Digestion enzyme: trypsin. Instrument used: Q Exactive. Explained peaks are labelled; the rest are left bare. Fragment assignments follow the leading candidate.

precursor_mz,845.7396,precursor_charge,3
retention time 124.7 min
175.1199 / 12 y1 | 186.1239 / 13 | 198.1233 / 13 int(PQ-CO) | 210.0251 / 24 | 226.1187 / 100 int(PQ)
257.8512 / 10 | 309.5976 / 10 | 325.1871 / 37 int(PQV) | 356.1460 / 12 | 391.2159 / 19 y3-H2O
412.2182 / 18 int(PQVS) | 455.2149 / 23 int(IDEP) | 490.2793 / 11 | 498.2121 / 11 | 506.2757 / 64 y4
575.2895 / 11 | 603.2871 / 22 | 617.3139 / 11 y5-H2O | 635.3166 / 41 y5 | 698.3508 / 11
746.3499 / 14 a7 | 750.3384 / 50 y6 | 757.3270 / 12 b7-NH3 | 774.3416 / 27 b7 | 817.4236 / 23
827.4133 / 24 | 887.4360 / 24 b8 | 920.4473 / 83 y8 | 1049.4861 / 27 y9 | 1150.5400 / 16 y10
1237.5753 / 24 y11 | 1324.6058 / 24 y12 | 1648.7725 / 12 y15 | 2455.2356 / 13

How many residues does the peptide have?
It contains 23 residues.

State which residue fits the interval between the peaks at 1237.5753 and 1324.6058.
Taking the difference yields 87.0305, in agreement with serine (S), residue mass 87.0320.

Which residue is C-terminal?
Arginine, written R.

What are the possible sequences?
  LC[+57.0215]TGENVLPQVSSTEGIDEPSFR (secure)

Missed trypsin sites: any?
Zero.

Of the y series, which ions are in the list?
y1, y4, y5, y6, y8, y9, y10, y11, y12 and y15.